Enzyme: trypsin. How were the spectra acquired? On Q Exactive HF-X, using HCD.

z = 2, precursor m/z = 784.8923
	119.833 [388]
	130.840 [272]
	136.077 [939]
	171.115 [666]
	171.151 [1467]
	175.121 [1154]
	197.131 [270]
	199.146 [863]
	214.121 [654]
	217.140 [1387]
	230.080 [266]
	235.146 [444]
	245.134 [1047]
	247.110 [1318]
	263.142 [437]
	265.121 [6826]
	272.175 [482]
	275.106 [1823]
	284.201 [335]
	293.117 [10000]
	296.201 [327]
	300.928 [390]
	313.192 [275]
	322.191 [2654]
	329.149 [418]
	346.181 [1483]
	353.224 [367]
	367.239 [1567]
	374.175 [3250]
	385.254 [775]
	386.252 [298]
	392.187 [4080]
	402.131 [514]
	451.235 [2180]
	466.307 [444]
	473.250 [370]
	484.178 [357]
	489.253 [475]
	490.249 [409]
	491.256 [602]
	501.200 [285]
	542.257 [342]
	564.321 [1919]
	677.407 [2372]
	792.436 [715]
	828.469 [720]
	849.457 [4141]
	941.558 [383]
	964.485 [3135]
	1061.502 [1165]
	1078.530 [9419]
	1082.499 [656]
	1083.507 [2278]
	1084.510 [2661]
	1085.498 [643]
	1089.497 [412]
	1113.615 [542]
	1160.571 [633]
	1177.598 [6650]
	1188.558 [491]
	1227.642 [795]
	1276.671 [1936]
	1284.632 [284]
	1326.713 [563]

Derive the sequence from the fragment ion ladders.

The neutral mass calculated from the precursor m/z 784.8923 and charge 2+ is 1567.770 Da.

Stepping through the y ions from the C-terminus, beginning from water plus a proton (19.018):
y1 175.121: +156.103 = R
y2 322.191: +147.070 = F
y3 451.235: +129.044 = E
y4 564.321: +113.086 = L/I
y5 677.407: +113.086 = L/I
y6 792.436: +115.029 = D
y7 849.457: +57.021 = G
y8 964.485: +115.028 = D
y9 1078.530: +114.045 = N
y10 1177.598: +99.068 = V
y11 1276.671: +99.073 = V
Intact peptide (MH+) less the final y ion: 292.11 = a mass that would fit E + Y

b ions, from the N-terminus, starting at a proton (1.007):
b2 293.117: +292.110 = a mass that would fit E + Y
b3 392.187: +99.070 = V
b4 491.256: +99.069 = V

Combined: <292.110>VVNDGDLLEFR. These steps give only the mass of each gap. L = Leu or Ile.

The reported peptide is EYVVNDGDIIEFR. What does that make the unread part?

Gap 292.110 -> EY (292.106)
Its calculated mass is 1567.752 Da, and the precursor gives 1567.770.

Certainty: 0.99
Interpreted peaks: Y immonium = 136.077 | int. VV-CO = 171.151 | y1 = 175.121 | int. VV = 199.146 | int. VN = 214.121 | int. ND = 230.080 | int. YV-CO = 235.146 | int. YV = 263.142 | a2 = 265.121 | b2-H2O = 275.106 | b2 = 293.117 | int. VVN = 313.192 | y2 = 322.191 | int. VND = 329.149 | b3-H2O = 374.175 | b3 = 392.187 | int. NDGD = 402.131 | y3 = 451.235 | b4-H2O = 473.250 | b4 = 491.256 | y4 = 564.321 | y5 = 677.407 | y6 = 792.436 | y7 = 849.457 | y8 = 964.485 | y9-NH3 = 1061.502 | y9 = 1078.530 | y10-NH3 = 1160.571 | y10 = 1177.598 | y11 = 1276.671